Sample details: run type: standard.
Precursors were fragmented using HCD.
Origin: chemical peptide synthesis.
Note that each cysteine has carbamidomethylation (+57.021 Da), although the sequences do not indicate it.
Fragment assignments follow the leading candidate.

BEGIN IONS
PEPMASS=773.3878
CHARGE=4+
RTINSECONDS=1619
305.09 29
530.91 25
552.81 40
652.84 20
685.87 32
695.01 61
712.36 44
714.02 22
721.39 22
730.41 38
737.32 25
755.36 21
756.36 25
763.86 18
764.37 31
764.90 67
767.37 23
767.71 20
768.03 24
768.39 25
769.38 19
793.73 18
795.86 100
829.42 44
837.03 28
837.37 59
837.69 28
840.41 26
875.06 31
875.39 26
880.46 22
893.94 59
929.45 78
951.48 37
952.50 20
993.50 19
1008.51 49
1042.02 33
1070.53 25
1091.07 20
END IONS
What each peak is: y13^2 685.87, y14^2 +A 721.39, y15^2 +S 764.90, y16^2 +E 829.42, y17^2 +E 893.94, y18^2 +A 929.45, y19^2 +Q 993.50, y20^2 +P 1042.02, y20^3 695.01, y21^2 +G 1070.53, y21^3 714.02, y24^3 +PAA 793.73, b6 712.36, b8 +PA 880.46, b9 +A 951.48, b10 +G 1008.51, b13^2 +PQA 652.84
Candidate: ISREPEPAAGPQAEESATVSAPAPMSPTRR
Confidence: very likely
Calculated mass: 3089.5200 Da | Bond coverage: 11 of 29 | Observed mass: 3089.522 Da | Stretches of unproven order: I1-E6, P7-A8, T18-R30